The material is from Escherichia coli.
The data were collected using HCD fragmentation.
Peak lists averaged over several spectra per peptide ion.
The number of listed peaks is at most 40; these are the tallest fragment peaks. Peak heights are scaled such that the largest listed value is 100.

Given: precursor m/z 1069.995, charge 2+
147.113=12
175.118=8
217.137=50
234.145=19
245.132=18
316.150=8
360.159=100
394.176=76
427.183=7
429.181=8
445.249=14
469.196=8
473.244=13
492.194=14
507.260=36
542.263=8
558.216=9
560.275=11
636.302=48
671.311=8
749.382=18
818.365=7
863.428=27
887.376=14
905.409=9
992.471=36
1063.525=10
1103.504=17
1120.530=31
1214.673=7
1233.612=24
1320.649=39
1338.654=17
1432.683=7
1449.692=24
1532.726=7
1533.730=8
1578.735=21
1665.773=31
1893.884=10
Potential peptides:
* MIDLSEESLQ[+0.9840]ENIEIC[+57.0215]SK 0.55
* MIDLSEESLQEN[+0.9840]IEIC[+57.0215]SK 0.45
Localization is not certain.
Ion assignments, assuming the first: y(1) (147.113), y(2) (234.145), y(3) (394.176), y(4) (507.260), y(5) (636.302), y(6) (749.382), y(7) (863.428), y(8) (992.471), b(2) (245.132), b(3) (360.159), b(4) (473.244), b(5) (560.275), b(7) (818.365), y(9)-H2O (1103.504), b(5)-H2O (542.263), b(6)-H2O (671.311), b(8)-H2O (887.376), a(2) (217.137), a(4) (445.249), internal-DLS (316.150)